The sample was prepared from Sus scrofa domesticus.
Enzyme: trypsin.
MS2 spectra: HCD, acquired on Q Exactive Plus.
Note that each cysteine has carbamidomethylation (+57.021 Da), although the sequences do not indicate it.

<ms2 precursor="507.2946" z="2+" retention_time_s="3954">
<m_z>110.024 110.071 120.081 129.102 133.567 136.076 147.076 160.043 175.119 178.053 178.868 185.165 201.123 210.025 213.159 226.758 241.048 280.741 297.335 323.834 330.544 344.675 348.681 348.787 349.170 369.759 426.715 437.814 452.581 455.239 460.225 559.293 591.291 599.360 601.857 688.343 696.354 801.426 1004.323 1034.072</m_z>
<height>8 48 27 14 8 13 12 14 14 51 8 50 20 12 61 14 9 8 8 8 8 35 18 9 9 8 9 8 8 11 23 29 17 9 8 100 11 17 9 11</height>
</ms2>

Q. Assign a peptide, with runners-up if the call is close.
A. LVLPGMVER - good, 90% / IVLPGMVER - speculative, 5%

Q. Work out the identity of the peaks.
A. 688.343 [y6], 213.159 [b2], 185.165 [a2], 344.675 [y6^2+], 591.291 [y5], 801.426 [y7], 175.119 [y1]

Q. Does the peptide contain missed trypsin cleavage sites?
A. None.